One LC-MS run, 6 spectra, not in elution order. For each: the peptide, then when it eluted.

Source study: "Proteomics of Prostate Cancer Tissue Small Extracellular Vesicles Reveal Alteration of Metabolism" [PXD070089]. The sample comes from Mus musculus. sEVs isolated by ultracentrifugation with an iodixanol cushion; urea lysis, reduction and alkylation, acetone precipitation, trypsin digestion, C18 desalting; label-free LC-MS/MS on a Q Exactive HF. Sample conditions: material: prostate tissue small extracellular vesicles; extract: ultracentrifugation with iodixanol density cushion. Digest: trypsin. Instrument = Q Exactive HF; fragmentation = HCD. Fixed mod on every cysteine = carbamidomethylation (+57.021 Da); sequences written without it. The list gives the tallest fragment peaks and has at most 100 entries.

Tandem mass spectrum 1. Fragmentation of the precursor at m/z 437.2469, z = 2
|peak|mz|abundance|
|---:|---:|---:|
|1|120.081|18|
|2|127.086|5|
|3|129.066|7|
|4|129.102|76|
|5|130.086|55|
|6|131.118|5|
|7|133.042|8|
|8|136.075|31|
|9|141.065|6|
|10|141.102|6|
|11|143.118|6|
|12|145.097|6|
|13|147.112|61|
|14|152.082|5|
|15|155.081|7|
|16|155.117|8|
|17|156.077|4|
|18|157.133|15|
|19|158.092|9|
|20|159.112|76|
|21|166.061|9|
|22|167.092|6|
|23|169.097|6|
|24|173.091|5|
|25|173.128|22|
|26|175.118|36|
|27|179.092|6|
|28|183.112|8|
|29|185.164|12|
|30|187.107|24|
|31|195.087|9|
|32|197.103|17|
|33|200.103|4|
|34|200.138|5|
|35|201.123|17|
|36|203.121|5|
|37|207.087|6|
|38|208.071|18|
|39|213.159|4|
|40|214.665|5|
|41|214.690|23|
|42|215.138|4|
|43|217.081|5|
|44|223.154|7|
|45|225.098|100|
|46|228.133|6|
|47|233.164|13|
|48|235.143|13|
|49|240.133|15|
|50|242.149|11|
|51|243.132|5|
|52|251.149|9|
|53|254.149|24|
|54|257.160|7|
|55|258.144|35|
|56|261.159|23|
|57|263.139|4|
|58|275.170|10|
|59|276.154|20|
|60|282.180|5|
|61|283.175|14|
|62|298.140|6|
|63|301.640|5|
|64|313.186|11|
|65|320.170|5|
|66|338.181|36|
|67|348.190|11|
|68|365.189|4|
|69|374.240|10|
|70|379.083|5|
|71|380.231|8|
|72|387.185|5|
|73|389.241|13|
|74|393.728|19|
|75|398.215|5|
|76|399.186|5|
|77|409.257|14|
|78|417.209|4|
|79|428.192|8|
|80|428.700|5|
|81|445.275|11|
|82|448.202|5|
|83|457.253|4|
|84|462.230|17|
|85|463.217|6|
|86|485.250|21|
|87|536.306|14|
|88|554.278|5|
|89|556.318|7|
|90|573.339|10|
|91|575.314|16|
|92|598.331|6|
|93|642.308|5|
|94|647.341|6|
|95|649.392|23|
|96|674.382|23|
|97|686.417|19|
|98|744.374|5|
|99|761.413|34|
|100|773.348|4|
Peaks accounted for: 147.112 -> y1, 276.154 -> y2, 389.241 -> y3, 536.306 -> y4, 649.392 -> y5, 393.728 -> y6^2+, 225.098 -> b2, 338.181 -> b3, 485.250 -> b4, 598.331 -> b5, 129.102 -> y1-H2O, 130.086 -> y1-NH3, 258.144 -> y2-H2O, 207.087 -> b2-H2O, 320.170 -> b3-H2O, 197.103 -> a2, 457.253 -> a4, 374.240 -> IFI internal, 398.215 -> HIF internal, 120.081 -> Imm-F
Best candidate: SHIFIEK 99%
tR = 15.7 min

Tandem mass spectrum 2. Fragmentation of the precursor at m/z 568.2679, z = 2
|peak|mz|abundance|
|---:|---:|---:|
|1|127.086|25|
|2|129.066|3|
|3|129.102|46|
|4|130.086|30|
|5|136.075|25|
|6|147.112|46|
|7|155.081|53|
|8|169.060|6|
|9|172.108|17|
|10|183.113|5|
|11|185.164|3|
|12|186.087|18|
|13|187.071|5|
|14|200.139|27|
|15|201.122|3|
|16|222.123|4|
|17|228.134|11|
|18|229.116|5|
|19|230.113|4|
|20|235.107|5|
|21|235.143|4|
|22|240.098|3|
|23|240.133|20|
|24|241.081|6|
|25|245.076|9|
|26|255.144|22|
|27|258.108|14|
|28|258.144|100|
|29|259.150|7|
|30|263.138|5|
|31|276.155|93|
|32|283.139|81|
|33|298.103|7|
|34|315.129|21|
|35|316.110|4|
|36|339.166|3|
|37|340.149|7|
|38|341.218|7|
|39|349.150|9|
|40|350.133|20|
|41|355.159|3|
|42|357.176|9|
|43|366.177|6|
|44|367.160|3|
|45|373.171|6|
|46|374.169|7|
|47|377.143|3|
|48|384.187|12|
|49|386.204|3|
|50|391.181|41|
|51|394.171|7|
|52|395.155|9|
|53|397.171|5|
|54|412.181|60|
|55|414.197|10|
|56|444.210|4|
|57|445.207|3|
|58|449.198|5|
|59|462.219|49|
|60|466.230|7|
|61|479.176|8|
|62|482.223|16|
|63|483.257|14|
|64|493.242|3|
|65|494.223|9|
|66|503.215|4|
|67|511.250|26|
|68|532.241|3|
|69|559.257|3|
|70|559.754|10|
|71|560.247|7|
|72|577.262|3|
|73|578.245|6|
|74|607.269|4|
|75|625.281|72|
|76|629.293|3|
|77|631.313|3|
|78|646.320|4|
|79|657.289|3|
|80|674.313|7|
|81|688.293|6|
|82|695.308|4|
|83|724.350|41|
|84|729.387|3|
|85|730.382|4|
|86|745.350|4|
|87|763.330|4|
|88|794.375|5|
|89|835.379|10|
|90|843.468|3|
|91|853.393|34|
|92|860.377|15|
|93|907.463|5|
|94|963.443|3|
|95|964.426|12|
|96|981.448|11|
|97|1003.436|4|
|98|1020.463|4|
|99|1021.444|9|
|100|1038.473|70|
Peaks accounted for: 147.112 -> y1, 276.155 -> y2, 391.181 -> y3, 462.219 -> y4, 625.281 -> y5, 724.350 -> y6, 853.393 -> y7, 981.448 -> y8, 1038.473 -> y9, 155.081 -> b2, 283.139 -> b3, 412.181 -> b4, 511.250 -> b5, 674.313 -> b6, 745.350 -> b7, 860.377 -> b8, 129.102 -> y1-H2O, 130.086 -> y1-NH3, 258.144 -> y2-H2O, 373.171 -> y3-H2O, 444.210 -> y4-H2O, 607.269 -> y5-H2O, 835.379 -> y7-H2O, 963.443 -> y8-H2O, 964.426 -> y8-NH3, 482.223 -> y8-H2O^2+, 1020.463 -> y9-H2O, 1021.444 -> y9-NH3, 394.171 -> b4-H2O, 395.155 -> b4-NH3, 493.242 -> b5-H2O, 494.223 -> b5-NH3, 657.289 -> b6-NH3, 127.086 -> a2, 255.144 -> a3, 384.187 -> a4, 483.257 -> a5, 646.320 -> a6, 559.257 -> p-H2O^2+, 559.754 -> p-NH3^2+, 186.087 -> GQ internal, 187.071 -> AD internal, 201.122 -> EV-CO internal, 229.116 -> EV internal, 230.113 -> QE-CO internal, 235.107 -> YA internal, 235.143 -> VY-CO internal, 240.098 -> QE-H2O internal, 245.076 -> DE internal, 258.108 -> QE internal, 263.138 -> VY internal, 315.129 -> GQE internal, 339.166 -> QEV-H2O internal, 350.133 -> YAD internal, 357.176 -> QEV internal, 414.197 -> GQEV internal, 449.198 -> VYAD internal, 479.176 -> YADE internal, 136.075 -> Imm-Y
Best candidate: PGQEVYADEK 99%
tR = 27.3 min

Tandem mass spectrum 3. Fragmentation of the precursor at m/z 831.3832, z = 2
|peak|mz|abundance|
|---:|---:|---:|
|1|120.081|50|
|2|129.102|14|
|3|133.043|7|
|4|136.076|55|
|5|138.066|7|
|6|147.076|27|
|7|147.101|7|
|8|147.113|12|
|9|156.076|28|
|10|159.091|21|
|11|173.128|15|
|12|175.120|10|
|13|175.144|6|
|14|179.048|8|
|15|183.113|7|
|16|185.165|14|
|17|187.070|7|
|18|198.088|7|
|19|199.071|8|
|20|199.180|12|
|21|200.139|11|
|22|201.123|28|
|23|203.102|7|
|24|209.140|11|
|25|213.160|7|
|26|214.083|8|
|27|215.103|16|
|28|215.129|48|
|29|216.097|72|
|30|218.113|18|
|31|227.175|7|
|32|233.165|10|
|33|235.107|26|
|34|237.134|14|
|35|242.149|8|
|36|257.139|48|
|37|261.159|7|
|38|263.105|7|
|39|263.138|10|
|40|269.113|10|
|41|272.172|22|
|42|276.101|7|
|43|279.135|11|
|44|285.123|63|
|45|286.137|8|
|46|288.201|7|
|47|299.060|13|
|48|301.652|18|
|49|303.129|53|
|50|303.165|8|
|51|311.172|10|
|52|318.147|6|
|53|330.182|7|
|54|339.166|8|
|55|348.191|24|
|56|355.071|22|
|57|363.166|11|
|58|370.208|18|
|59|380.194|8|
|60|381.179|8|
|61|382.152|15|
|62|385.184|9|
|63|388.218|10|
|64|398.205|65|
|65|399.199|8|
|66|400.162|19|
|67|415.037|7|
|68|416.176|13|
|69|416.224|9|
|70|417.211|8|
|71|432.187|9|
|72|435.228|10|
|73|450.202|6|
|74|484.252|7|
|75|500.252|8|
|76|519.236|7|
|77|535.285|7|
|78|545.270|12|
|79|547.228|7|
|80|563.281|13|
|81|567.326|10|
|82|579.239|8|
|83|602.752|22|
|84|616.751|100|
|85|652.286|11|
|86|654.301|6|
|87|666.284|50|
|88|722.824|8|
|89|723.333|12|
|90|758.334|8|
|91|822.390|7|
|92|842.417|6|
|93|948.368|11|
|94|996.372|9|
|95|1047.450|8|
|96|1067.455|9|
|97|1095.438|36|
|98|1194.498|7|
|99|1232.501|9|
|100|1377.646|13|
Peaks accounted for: 147.076 -> y1, 218.113 -> y2, 567.326 -> y5, 1377.646 -> y12, 400.162 -> b3, 547.228 -> b4, 996.372 -> b8, 1095.438 -> b9, 1232.501 -> b10, 616.751 -> b10^2+, 666.284 -> b11^2+, 722.824 -> b12^2+, 758.334 -> b13^2+, 382.152 -> b3-H2O, 257.139 -> a2, 519.236 -> a4, 822.390 -> p-H2O^2+, 120.081 -> Imm-F, 133.043 -> Imm-C(cam)
Best candidate: HFDFMGTCVHVLAQ 99%
tR = 43.4 min

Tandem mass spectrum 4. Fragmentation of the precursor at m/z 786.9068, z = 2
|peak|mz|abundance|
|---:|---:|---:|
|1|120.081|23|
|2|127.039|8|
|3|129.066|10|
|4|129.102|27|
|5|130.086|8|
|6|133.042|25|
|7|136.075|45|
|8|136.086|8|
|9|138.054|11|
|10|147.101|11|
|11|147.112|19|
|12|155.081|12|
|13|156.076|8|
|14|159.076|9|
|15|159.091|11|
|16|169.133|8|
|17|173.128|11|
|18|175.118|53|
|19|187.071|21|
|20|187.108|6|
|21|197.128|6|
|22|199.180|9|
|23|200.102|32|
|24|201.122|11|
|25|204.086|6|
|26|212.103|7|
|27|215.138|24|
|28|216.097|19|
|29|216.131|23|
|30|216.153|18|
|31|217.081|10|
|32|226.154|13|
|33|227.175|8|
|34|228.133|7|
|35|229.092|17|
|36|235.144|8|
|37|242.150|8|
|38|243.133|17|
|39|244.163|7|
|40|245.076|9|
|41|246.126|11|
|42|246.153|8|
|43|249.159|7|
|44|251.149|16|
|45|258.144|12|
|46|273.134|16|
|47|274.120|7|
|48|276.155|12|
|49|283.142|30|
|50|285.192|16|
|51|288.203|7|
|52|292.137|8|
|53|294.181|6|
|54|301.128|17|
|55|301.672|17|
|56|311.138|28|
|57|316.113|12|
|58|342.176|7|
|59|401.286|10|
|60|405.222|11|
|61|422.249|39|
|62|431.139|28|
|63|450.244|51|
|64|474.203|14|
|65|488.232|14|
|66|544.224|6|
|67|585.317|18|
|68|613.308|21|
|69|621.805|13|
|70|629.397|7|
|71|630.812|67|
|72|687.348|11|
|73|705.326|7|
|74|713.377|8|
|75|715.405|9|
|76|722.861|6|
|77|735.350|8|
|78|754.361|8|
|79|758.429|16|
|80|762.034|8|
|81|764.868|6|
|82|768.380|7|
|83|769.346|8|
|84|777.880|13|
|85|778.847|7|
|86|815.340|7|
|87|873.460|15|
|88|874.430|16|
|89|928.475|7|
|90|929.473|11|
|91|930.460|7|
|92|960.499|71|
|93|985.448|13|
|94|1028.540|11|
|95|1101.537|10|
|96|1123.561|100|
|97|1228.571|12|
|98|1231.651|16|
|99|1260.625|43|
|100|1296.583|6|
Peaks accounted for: 175.118 -> y1, 288.203 -> y2, 401.286 -> y3, 629.397 -> y5, 873.460 -> y7, 960.499 -> y8, 1123.561 -> y9, 1260.625 -> y10, 630.812 -> y10^2+, 687.348 -> y11^2+, 129.066 -> b2, 200.102 -> b3, 450.244 -> b5, 613.308 -> b6, 621.805 -> y10-H2O^2+, 422.249 -> a5, 585.317 -> a6, 242.150 -> GAL internal, 136.075 -> Imm-Y
Best candidate: AGALHYSDEVEIIR 99%
tR = 32.2 min

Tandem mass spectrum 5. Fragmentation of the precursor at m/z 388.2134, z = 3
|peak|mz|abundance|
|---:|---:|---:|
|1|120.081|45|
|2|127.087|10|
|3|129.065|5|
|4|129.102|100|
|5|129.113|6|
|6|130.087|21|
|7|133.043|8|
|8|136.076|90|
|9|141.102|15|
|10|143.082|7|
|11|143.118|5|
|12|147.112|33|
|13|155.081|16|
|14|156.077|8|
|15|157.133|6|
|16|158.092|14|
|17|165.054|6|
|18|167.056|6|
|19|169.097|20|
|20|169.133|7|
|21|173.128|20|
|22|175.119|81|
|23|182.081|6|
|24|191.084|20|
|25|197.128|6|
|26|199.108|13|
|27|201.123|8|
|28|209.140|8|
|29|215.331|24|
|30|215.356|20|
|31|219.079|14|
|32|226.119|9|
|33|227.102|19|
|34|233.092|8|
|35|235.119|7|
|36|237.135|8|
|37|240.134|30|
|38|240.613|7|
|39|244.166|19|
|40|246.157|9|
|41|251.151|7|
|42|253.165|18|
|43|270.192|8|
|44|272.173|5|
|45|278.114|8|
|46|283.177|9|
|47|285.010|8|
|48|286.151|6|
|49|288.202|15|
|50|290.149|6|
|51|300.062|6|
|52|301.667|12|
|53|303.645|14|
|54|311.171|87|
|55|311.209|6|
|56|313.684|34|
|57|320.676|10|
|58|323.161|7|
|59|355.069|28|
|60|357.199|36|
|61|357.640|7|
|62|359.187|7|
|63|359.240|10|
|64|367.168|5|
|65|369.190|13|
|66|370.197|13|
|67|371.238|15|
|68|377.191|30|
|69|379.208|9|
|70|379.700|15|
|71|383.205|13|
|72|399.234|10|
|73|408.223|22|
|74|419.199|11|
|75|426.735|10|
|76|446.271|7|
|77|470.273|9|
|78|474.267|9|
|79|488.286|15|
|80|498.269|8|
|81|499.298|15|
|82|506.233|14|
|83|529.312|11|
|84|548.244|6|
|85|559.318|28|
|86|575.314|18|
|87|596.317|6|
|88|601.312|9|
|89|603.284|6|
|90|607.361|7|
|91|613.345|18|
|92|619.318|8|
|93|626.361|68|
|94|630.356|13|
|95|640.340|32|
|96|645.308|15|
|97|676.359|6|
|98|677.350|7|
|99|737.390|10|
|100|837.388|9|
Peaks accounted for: 147.112 -> y1, 244.166 -> y2, 529.312 -> y4, 626.361 -> y5, 313.684 -> y5^2+, 426.735 -> y7^2+, 169.097 -> b2, 240.134 -> b3, 311.171 -> b4, 408.223 -> b5, 129.102 -> y1-H2O, 130.087 -> y1-NH3, 737.390 -> y6-H2O, 141.102 -> a2, 283.177 -> a4, 383.205 -> PER internal, 129.113 -> Imm-R
Best candidate: PAAAPEPERPK 99%
tR = 9.6 min

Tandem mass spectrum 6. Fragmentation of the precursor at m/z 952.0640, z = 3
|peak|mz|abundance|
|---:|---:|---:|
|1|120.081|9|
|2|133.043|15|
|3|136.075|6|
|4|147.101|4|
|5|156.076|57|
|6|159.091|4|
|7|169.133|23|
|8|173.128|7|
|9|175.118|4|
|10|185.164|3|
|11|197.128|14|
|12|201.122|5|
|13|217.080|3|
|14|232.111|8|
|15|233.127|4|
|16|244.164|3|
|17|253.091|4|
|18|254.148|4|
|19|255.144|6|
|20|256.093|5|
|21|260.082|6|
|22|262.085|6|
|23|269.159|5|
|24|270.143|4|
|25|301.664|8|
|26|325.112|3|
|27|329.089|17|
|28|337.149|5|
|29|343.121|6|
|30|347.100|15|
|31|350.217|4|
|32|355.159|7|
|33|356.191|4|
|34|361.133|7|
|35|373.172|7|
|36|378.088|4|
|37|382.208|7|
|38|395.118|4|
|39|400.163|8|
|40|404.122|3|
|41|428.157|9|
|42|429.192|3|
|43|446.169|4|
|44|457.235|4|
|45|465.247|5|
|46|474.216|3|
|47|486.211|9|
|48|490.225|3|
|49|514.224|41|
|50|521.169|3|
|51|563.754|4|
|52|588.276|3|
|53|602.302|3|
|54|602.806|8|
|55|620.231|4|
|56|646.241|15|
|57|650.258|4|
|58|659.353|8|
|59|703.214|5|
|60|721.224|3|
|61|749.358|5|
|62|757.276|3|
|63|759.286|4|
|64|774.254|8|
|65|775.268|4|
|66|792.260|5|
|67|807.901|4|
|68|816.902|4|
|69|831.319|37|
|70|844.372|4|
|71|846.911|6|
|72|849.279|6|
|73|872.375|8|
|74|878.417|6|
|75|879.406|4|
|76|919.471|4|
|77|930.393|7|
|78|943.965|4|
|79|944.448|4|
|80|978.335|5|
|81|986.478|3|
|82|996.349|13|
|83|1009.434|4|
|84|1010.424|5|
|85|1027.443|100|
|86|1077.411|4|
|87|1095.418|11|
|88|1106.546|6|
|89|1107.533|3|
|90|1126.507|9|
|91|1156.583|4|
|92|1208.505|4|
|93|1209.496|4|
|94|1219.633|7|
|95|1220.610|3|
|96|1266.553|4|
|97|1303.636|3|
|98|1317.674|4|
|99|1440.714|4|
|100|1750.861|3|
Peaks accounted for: 156.076 -> y1, 269.159 -> y2, 429.192 -> y3, 486.211 -> y4, 646.241 -> y5, 831.319 -> y7, 930.393 -> y8, 1027.443 -> y9, 514.224 -> y9^2+, 1126.507 -> y10, 563.754 -> y10^2+, 347.100 -> b3, 446.169 -> b4, 721.224 -> b6, 792.260 -> b7, 849.279 -> b8, 996.349 -> b9, 1095.418 -> b10, 1208.505 -> b11, 757.276 -> y6-NH3, 1010.424 -> y9-NH3, 329.089 -> b3-H2O, 428.157 -> b4-H2O, 703.214 -> b6-H2O, 774.254 -> b7-H2O, 978.335 -> b9-H2O, 1077.411 -> b10-H2O, 169.133 -> VP-CO internal, 173.128 -> LS-CO internal, 197.128 -> VP internal, 201.122 -> LS internal, 217.080 -> DT internal, 254.148 -> PVG internal, 262.085 -> TC internal, 361.133 -> SGDT internal, 373.172 -> LSGD internal, 378.088 -> CGC internal, 382.208 -> PVGQ internal, 404.122 -> CDAG internal, 120.081 -> Imm-F, 133.043 -> Imm-C(cam)
Best candidate: EGCVCDAGFVLSGDTCVPVGQCGCLH 99%
tR = 44.2 min